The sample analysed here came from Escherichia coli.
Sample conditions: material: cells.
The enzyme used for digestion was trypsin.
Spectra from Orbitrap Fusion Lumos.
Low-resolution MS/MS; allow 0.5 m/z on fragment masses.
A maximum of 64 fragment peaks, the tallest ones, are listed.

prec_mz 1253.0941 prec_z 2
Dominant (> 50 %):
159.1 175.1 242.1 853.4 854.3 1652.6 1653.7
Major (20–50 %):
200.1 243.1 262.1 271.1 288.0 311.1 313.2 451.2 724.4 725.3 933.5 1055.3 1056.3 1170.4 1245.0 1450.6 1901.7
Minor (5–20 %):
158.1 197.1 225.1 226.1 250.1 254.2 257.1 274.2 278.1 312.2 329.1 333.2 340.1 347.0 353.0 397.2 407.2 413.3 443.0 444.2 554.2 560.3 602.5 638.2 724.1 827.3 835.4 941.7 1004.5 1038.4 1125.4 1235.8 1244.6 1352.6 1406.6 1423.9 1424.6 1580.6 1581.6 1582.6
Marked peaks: 853.4 is y_6, 175.1 is y_1, 159.1 is Imm-W, 1652.6 is b_15, 242.1 is b_2, 854.3 is y_6 M+1, 1653.7 is b_15 M+1, 1055.3 is y_8, 313.2 is b_3, 271.1 is y_2-NH3, 1245.0 is p-NH3(2+), 724.4 is y_5, 451.2 is y_3, 1170.4 is y_9, 288.0 is y_2, 1450.6 is b_13, 560.3 is a_6, 353.0 is b_4-NH3, 413.3 is a_5, 225.1 is b_2-NH3, 835.4 is y_6-H2O, 158.1 is y_1-NH3, 1038.4 is y_8-NH3
Top hit: LQAGAFNYSLNRDSDESWYLR (confidence 90%)
Elemental formula: C111H161N31O36
Monoisotopic mass: 2504.1721 Da
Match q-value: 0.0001
Organism: Escherichia coli
Measured neutral mass: 2504.174 Da